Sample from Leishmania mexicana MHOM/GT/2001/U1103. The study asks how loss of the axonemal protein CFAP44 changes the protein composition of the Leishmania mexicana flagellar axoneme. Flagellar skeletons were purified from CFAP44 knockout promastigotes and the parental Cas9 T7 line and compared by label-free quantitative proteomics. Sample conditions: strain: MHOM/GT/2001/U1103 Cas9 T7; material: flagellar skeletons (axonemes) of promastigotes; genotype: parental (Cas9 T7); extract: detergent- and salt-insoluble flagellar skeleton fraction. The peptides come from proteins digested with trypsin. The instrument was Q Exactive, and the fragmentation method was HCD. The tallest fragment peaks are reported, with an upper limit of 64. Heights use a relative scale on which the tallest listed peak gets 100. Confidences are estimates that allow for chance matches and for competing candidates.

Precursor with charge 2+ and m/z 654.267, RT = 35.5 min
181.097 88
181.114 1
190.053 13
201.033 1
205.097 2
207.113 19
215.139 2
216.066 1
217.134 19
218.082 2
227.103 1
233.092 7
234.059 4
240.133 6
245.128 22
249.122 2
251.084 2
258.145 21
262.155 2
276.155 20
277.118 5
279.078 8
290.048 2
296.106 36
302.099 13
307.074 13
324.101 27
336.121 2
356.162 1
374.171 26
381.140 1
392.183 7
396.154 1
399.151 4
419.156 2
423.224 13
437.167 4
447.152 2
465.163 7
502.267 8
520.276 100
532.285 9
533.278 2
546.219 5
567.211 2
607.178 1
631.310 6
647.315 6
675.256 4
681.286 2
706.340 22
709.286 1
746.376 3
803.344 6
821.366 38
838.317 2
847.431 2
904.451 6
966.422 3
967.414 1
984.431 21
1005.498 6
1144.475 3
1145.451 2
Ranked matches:
* YC[+57.0215]YN[+0.9840]GEPFEK [99%]
Calculated mass: 1306.5176 Da; Intensity explained: 62%; Bonds covered: 6 of 9; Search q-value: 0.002; Protein: EF-hand domain-containing family member C2 (LMXM_25_1460, E9AXM7); Location: 61-70; Taxon: Leishmania mexicana; Stretches of unproven order: Y1-C2, G5-E6, E9-K10
Explained peaks: 520.276: y4, 821.366: y7, 296.106: a2, 324.101: b2, 374.171: internal EPF, 245.128: internal PF, 706.340: y6, 984.431: y8, 258.145: y2-H2O, 276.155: y2, 217.134: internal PF-CO, 423.224: y3, 302.099: internal N[+0.9840]GE, 502.267: y4-H2O, 465.163: internal YN[+0.9840]GE, 631.310: y5-H2O, 277.118: internal FE, 399.151: internal N[+0.9840]GEP, 966.422: y8-H2O, 336.121: internal YN[+0.9840]G, 249.122: internal FE-CO, 227.103: internal EP, 356.162: internal EPF-H2O